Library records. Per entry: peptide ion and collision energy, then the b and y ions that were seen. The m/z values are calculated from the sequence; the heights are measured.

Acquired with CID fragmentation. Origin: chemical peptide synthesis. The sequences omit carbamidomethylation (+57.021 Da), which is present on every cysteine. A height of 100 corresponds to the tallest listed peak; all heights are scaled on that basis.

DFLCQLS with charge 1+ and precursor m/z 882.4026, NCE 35
347.193 = 2.0 y3
376.187 = 2.0 b3
507.223 = 6.0 y4
536.217 = 5.0 b4
620.307 = 4.0 y5
664.276 = 16.0 b5
767.376 = 2.0 y6
777.360 = 100.0 b6

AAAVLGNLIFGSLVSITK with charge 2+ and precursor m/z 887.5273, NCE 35
313.187 = 4.0 b4
361.245 = 6.0 y3
426.271 = 8.0 b5
448.277 = 45.0 y4
483.293 = 2.0 b6
547.345 = 12.0 y5
597.336 = 3.0 b7
660.429 = 12.0 y6
674.895 = 1.0 y13²⁺
710.420 = 44.0 b8
731.437 = 7.0 y14²⁺
747.461 = 27.0 y7
780.972 = 14.0 y15²⁺
804.483 = 78.0 y8
816.490 = 5.0 y16²⁺
823.504 = 42.0 b9
951.551 = 100.0 y9
970.572 = 31.0 b10
1027.594 = 14.0 b11
1064.635 = 78.0 y10
1114.625 = 8.0 b12
1177.719 = 15.0 y11
1227.710 = 10.0 b13
1291.762 = 15.0 y12
1326.778 = 58.0 b14
1348.783 = 58.0 y13
1413.810 = 11.0 b15
1461.868 = 24.0 y14
1526.894 = 9.0 b16
1560.936 = 1.0 y15
1627.942 = 7.0 b17

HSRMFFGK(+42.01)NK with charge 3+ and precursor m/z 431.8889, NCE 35
147.113 = 13.0 y1
191.103 = 4.0 b3²⁺
225.098 = 6.0 b2
244.645 = 2.0 y4²⁺
256.624 = 3.0 b4²⁺
261.156 = 6.0 y2
318.179 = 8.0 y5²⁺
330.158 = 5.0 b5²⁺
381.199 = 1.0 b3
391.713 = 4.0 y6²⁺
403.692 = 15.0 b6²⁺
488.283 = 22.0 y4
512.240 = 2.0 b4
517.255 = 46.0 b8²⁺
535.284 = 6.0 y8²⁺
574.277 = 54.0 b9²⁺
578.800 = 100.0 y9²⁺
635.351 = 8.0 y5
659.308 = 4.0 b5
782.420 = 2.0 y6
806.377 = 3.0 b6
863.398 = 3.0 b7
913.460 = 2.0 y7

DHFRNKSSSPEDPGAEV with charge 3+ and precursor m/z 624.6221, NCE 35
247.129 = 2.0 y2
472.240 = 17.0 y5
530.252 = 3.0 b9²⁺
587.267 = 2.0 y6
643.300 = 5.0 b11²⁺
700.813 = 60.0 b12²⁺
749.339 = 1.0 b13²⁺
777.850 = 10.0 b14²⁺
810.387 = 2.0 y15²⁺
813.362 = 70.0 y8
877.890 = 100.0 b16²⁺
878.916 = 17.0 y16²⁺